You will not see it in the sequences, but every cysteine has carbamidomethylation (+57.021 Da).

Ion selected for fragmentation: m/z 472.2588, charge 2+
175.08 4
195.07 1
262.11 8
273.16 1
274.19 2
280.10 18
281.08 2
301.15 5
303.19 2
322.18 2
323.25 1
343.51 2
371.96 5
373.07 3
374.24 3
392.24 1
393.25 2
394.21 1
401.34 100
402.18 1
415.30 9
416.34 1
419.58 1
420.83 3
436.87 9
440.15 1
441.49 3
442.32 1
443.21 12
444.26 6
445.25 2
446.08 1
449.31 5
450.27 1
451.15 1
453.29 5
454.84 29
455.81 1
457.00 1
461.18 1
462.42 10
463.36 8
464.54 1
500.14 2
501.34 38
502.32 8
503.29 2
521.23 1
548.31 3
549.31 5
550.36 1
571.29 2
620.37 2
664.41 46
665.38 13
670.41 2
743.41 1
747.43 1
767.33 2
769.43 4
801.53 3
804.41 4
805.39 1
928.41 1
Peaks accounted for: 175.08 -> y(1) +R, 501.34 -> y(5), 664.41 -> y(6) +Y, 801.53 -> y(7) +H, 401.34 -> y(7)²⁺, 436.87 -> y(8)²⁺ +A, 280.10 -> b(3) +AAH, 443.21 -> b(4) +Y, 500.14 -> b(5) +G, 571.29 -> b(6) +A, 670.41 -> b(7) +V, 769.43 -> b(8) +V, 262.11 -> b(3)-H2O, 415.30 -> a(4), 502.32 -> y(5) 13C, 665.38 -> y(6) 13C
Peptide: AAHYGAVVR
Chance of being right: 99%
Modifications: none
Error: -0.5 ppm
Explained intensity: 66%
Cleavages seen: 8 of 8
Precursor neutral mass: 942.503 Da
Order not shown by the fragments: none

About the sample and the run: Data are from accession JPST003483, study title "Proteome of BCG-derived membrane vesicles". The specimen is from Mycobacterium tuberculosis variant bovis BCG. Experimental condition: strain: BCG; material: membrane vesicles; extract: SDS-PAGE in-gel tryptic digest. Digestion: trypsin. Which instrument? LTQ Orbitrap Velos Pro. Fragment tolerance: 0.5 m/z.